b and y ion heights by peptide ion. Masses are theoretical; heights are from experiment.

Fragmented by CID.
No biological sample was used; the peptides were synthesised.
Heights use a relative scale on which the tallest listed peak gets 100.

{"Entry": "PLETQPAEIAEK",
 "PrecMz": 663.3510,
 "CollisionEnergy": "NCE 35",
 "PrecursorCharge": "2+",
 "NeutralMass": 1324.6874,
 "mz": [211.144,276.155,340.187,347.193,379.208,441.234,443.237,460.277,493.761,558.283,569.293,589.319,614.825,737.383,757.409,866.425,885.468,979.509,986.515,1050.547,1115.558,1179.589,1228.642],
 "intensity": [8,1,15,5,1,8,1,8,1,1,32,2,2,1,100,6,12,4,34,2,39,3,4],
 "label": ["b2+","y2+","b3+","y3+","y7++","b4+","y8++","y4+","y9++","y10++","b5+","y5+","y11++","b7+","y7+","b8+","y8+","b9+","y9+","b10+","y10+","b11+","y11+"]}

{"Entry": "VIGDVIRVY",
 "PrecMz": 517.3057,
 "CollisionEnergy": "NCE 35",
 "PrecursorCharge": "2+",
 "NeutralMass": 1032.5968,
 "mz": [182.081,213.160,270.181,281.150,325.205,377.235,385.208,411.229,426.769,437.251,467.771,484.277,550.335,597.361,649.403,753.462,764.430,821.452,852.530,934.536],
 "intensity": [7,22,2,9,1,4,8,1,9,17,6,17,31,9,12,16,5,100,18,2],
 "label": ["y1+","b2+","b3+","y2+","y5++","b7++","b4+","y7++","b8++","y3+","y8++","b5+","y4+","b6+","y5+","b7+","y6+","y7+","b8+","y8+"]}

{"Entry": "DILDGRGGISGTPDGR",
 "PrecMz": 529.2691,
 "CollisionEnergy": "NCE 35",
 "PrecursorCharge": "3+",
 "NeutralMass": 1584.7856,
 "mz": [175.119,222.614,229.118,232.140,273.138,301.648,342.202,345.164,347.167,364.190,392.701,401.706,430.217,444.220,449.243,457.229,492.759,514.251,521.270,545.268,565.289,571.794,602.289,620.320,622.803,670.352,677.833,679.345,689.321,706.344,727.373,735.887,784.395,802.405,859.427,897.479,916.448,984.511,1041.532,1142.580],
 "intensity": [1,3,19,4,1,1,6,3,1,1,1,1,1,18,14,3,7,1,3,3,8,21,6,1,28,63,2,100,8,1,1,1,3,1,1,7,1,1,1,1],
 "label": ["y1+","y4++","b2+","y2+","y5++","y6++","b3+","y7++","y3+","b7++","b8++","y8++","y9++","y4+","b9++","b4+","b10++","b5+","b11++","y5+","y12++","b12++","y6+","b13++","y13++","b6+","b14++","y14++","y7+","b15++","b7+","y15++","b8+","y8+","y9+","b9+","y10+","b10+","b11+","b12+"]}

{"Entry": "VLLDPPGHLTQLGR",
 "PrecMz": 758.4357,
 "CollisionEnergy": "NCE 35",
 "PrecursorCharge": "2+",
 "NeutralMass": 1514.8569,
 "mz": [213.160,232.140,326.244,345.224,412.741,415.232,441.251,441.271,471.774,473.283,489.778,522.298,538.304,538.324,574.331,586.327,595.817,635.376,652.359,671.380,687.415,692.398,708.902,824.474,829.457,881.495,942.541,978.548,1043.588,1075.601,1171.647,1190.628,1284.731,1303.712,1341.753],
 "intensity": [1,1,1,1,1,1,3,3,1,1,4,1,100,100,2,1,4,1,3,1,2,1,2,1,1,1,1,4,2,15,1,2,1,1,1],
 "label": ["b2+","y2+","b3+","y3+","y7++","b8++","y8++","b4+","b9++","y4+","y9++","b10++","y10++","b5+","y5+","b11++","y11++","b6+","y12++","b13++","y6+","b7+","y13++","y7+","b8+","y8+","b9+","y9+","b10+","y10+","b11+","y11+","b12+","y12+","b13+"]}

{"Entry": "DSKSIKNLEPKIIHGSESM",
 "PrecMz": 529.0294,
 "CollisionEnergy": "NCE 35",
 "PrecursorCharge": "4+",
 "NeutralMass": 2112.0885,
 "mz": [150.058,166.084,203.066,237.090,258.477,266.142,296.171,324.126,330.190,331.161,334.508,339.185,366.133,371.536,387.211,409.873,414.235,418.193,437.210,443.753,447.567,451.929,453.165,489.624,501.258,508.275,510.186,528.280,531.277,535.310,549.784,554.318,556.801,583.328,594.985,614.306,620.848,637.684,647.245,655.353,659.372,666.694,670.848,677.390,727.869,733.932,760.329,773.415,791.917,802.462,830.973,848.459,873.413,874.489,886.499,939.010,982.526,999.538,1001.508,1015.542,1098.561,1227.604,1466.858],
 "intensity": [8,1,2,27,1,1,1,1,3,3,1,1,8,1,2,1,3,3,5,6,2,6,4,6,46,100,10,1,3,12,85,7,1,52,10,7,91,17,9,17,10,3,11,3,20,5,2,3,1,22,6,1,2,3,1,1,1,1,1,12,1,1,1],
 "label": ["y1+","b3++","b2+","y2+","b7+++","b5++","b8+++","y6++","b6++","b3+","y9+++","b9+++","y3+","b10+++","b7++","y11+++","b11+++","b4+","y8++","b8++","y12+++","b12+++","y4+","b13+++","y9++","b9++","y5+","y14+++","b5+","b14+++","y10++","b15+++","b10++","b16+++","y16+++","y11++","b11++","y17+++","y6+","b18+++","b6+","y18+++","y12++","b12++","y13++","b13++","y7+","b7+","y14++","b14++","b15++","y15++","y8+","b16++","b8+","b17++","b18++","y18++","y9+","b9+","y10+","y11+","b13+"]}

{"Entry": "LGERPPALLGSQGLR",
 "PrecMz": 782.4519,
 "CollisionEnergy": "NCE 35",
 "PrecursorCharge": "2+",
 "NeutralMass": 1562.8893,
 "mz": [288.203,300.155,345.224,361.203,422.256,456.257,473.283,474.287,502.798,506.301,546.314,553.309,554.827,560.315,610.343,617.337,632.878,650.362,695.396,697.399,721.399,730.421,834.483,843.505,914.542,947.567,1004.589,1011.595,1091.621,1108.647,1219.679,1276.701,1389.785],
 "intensity": [1,2,2,1,1,30,1,1,1,3,2,2,20,3,2,8,38,3,3,3,6,11,7,7,3,10,6,8,7,100,5,3,9],
 "label": ["y2+","b3+","y3+","b7++","y8++","b4+","y4+","b9++","b10++","y10++","b11++","b5+","y11++","y5+","b12++","y6+","y12++","b6+","b14++","y13++","b7+","y7+","b8+","y8+","y9+","b9+","b10+","y10+","b11+","y11+","b12+","b13+","b14+"]}

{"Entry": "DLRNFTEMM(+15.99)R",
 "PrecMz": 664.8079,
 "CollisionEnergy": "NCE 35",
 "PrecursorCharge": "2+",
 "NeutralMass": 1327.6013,
 "mz": [229.118,322.154,342.146,374.193,385.219,415.680,438.714,453.195,499.262,504.234,550.752,577.752,582.237,607.294,646.331,683.285,747.378,830.354,876.421,944.396,1007.461,1100.498,1154.497,1213.582],
 "intensity": [1,1,1,1,3,1,1,5,2,1,5,1,2,100,25,1,2,1,8,2,1,1,2,1],
 "label": ["b2+","y2+","y5++","b6++","b3+","y6++","b7++","y3+","b4+","b8++","y8++","b9++","y4+","y9++","b5+","y5+","b6+","y6+","b7+","y7+","b8+","y8+","b9+","y9+"]}